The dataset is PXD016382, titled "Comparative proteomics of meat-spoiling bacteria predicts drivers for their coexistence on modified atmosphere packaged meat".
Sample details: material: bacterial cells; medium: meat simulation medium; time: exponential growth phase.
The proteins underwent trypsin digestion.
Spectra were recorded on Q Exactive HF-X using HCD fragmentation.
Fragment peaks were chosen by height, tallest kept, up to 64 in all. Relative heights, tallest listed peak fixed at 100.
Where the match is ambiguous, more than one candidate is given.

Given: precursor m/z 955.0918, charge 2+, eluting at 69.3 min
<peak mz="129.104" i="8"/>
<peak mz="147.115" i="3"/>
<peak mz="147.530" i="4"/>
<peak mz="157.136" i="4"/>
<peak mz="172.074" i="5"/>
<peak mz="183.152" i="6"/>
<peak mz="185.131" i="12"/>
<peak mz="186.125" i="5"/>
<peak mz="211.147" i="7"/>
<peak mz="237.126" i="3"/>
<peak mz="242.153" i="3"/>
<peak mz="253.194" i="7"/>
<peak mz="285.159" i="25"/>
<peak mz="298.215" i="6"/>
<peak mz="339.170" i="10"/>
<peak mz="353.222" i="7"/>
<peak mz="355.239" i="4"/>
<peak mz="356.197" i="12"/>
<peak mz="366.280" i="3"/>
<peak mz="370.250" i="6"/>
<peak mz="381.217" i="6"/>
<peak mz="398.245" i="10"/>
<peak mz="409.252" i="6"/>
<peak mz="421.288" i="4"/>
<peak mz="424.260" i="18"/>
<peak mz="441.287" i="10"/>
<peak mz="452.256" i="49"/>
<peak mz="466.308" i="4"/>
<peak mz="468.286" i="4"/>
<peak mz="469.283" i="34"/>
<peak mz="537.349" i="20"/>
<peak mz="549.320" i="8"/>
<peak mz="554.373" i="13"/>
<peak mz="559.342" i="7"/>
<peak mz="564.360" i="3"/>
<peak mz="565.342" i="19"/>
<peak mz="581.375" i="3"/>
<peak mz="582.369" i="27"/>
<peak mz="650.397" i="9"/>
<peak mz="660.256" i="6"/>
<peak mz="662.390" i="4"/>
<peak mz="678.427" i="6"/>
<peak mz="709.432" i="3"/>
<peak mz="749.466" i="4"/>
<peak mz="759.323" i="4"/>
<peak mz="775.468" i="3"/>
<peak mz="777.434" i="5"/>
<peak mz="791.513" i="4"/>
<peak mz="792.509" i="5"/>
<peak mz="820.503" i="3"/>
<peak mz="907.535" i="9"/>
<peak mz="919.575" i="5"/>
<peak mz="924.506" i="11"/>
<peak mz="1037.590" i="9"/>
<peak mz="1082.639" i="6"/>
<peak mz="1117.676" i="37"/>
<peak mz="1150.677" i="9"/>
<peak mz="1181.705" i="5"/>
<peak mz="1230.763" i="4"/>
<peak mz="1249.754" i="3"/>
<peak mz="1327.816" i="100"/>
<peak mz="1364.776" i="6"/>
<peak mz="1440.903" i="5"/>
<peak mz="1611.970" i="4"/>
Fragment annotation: 129.104 (y1-H2O), 147.115 (y1), 157.136 (a2), 172.074 (int GN), 183.152 (int LP-CO), 185.131 (b2), 211.147 (int LP), 242.153 (int LQ), 285.159 (int IGN), 298.215 (b3), 355.239 (b4), 356.197 (int AIGN), 398.245 (int IGNL), 409.252 (y3), 421.288 (int LPLP), 441.287 (a5), 452.256 (b5-NH3), 468.286 (int PISAV), 469.283 (b5), 554.373 (a6), 559.342 (y10^2), 564.360 (b6-H2O), 565.342 (b6-NH3), 581.375 (int PISAVL), 582.369 (b6), 650.397 (y5), 662.390 (b7-NH3), 749.466 (y6), 792.509 (b8), 820.503 (y7), 907.535 (y8), 1117.676 (y10), 1230.763 (y11), 1327.816 (y12), 1440.903 (y13), 1611.970 (y15)
Plausible peptides:
* LAIGNLPLPISAVLQYVK 99%
Modifications: none
Theoretical neutral mass: 1908.1448 Da
Source protein: YfaA (C122C_1193, A0A9Q3SXP8)